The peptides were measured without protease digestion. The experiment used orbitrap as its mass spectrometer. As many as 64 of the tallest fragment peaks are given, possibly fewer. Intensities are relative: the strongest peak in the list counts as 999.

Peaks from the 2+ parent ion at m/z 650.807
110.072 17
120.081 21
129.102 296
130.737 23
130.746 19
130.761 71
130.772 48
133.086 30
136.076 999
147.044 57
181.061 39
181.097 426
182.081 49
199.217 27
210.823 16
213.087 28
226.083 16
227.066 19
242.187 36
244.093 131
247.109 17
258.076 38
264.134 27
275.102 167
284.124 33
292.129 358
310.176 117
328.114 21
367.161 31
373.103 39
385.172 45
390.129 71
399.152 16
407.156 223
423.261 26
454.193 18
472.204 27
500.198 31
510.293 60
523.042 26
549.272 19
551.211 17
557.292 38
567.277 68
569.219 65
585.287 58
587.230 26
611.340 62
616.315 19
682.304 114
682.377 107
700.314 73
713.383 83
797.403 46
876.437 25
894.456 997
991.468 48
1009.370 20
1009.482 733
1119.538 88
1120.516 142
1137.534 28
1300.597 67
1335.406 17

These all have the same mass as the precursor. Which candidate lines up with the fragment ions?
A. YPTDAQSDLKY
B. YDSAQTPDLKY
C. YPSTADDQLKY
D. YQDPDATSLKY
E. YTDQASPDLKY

Candidate D: YQDPDATSLKY.

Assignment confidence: confident, 99%
What each peak is: immonium Y (136.076), y8 (894.456), y9 (1009.482), b2 (292.129), b3 (407.156), b2-NH3 (275.102), y10-NH3 (1120.516), QD internal (244.093), y2 (310.176), y6 (682.377), b10 (1119.538), b3-NH3 (390.129), parent (1300.597), y5 (611.340), y4 (510.293), PDATSL internal (585.287), y1 (182.081), y9-H2O (991.468), y7 (797.403), PDAT internal (385.172), LK internal (242.187), PDA internal (284.124), DP internal (213.087), y10 (1137.534), a2 (264.134), PDATS internal (472.204), y3 (423.261), y8-H2O (876.437), DPD internal (328.114), DPDA internal (399.152)